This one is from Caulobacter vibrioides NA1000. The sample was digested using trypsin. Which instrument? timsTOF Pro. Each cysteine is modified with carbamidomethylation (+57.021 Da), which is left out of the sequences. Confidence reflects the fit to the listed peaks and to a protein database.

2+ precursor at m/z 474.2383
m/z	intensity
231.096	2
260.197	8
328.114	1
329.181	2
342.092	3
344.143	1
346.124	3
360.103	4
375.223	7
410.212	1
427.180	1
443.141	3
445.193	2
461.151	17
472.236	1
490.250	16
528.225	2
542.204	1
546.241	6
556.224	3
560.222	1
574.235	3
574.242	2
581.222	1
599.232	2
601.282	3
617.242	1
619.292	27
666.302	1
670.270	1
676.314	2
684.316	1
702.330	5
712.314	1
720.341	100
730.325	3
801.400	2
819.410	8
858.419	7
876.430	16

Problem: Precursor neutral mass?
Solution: Applying (m/z − 1.00728) × 2 yields 946.462 Da.

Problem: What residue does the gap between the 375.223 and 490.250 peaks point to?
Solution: The gap is 115.027, which matches aspartate (D), residue mass 115.027.

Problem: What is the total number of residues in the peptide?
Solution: The peptide has 9 residues.

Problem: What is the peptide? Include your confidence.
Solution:
- AGVTEDDLK: confident

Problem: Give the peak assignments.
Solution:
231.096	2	int(TE)
260.197	8	y2
328.114	1	int(TED-H2O)
329.181	2	b4
342.092	3	int(EDD-H2O)
344.143	1	int(DDL)
346.124	3	int(TED)
360.103	4	int(EDD)
375.223	7	y3
410.212	1	y7(2+)
427.180	1	?
443.141	3	?
445.193	2	int(VTED)
461.151	17	int(TEDD)
472.236	1	y4-H2O
490.250	16	y4
528.225	2	?
542.204	1	?
546.241	6	?
556.224	3	?
560.222	1	?
574.235	3	?
574.242	2	?
581.222	1	?
599.232	2	?
601.282	3	y5-H2O
617.242	1	?
619.292	27	y5
666.302	1	?
670.270	1	b7-H2O
676.314	2	?
684.316	1	?
702.330	5	y6-H2O
712.314	1	?
720.341	100	y6
730.325	3	?
801.400	2	y7-H2O
819.410	8	y7
858.419	7	y8-H2O
876.430	16	y8

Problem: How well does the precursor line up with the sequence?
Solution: The mass error is +1.4 ppm, as the calculated m/z is 474.2376.

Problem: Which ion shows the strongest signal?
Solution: The peak at m/z 720.341 belongs to y6, i.e. the last 6 residues (TEDDLK), charge 1+.

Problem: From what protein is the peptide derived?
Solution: Pyruvate dehydrogenase E1 component subunit alpha (pdhA, A0A0H3C8U6), residues 297 to 305.